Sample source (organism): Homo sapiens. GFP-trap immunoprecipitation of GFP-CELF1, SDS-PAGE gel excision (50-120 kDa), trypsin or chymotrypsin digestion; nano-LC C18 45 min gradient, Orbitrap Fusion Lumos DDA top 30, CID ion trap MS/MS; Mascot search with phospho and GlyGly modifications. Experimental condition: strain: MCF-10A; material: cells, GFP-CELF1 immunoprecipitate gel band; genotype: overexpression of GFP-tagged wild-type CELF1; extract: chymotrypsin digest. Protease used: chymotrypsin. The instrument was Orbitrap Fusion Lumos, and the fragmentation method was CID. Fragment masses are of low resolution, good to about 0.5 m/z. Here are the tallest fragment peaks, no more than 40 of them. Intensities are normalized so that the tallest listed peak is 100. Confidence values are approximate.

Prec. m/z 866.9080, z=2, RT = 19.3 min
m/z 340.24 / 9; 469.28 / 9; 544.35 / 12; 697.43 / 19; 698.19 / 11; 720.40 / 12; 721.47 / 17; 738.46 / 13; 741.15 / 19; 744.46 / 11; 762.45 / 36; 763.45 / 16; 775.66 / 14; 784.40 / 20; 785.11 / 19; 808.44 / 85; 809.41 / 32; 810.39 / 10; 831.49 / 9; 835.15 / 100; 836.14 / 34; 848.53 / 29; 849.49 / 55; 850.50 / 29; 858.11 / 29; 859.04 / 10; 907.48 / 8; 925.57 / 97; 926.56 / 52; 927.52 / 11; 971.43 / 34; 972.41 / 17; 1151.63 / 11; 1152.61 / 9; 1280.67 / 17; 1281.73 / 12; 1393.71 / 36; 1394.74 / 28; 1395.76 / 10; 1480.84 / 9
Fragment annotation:
mz,ion
340.24,y3 +SSM[Oxidation]
808.44,y7
971.43,y8 +Y
544.35,b5
762.45,b7 +AF
925.57,b8 +Y
1151.63,b10 +PE
1280.67,b11 +E
1393.71,b12 +I
697.43,b12^2
1480.84,b13 +S
741.15,b13^2
784.40,b14^2 +S
744.46,b7-H2O
907.48,b8-H2O
858.11,parent-H2O^2
763.45,b7 M+1
809.41,y7 M+1
926.56,b8 M+1
972.41,y8 M+1
1152.61,b10 M+1
1281.73,b11 M+1
1394.74,b12 M+1
Proposed peptides:
  KGETKAFYPEEISSM[Oxidation] (99%)
Mods: oxidation on M15
Error: -0.6 ppm
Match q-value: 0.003
From protein: Heat shock 70 kDa protein 1A (HSPA1A, P0DMV8)
Protein positions: 108-122
Taxon: Homo sapiens
Neutral mass: 1731.801 Da
Peptide ends: one end was not made by the enzyme
Stretches of unproven order: K1-K5, A6-F7, P9-E10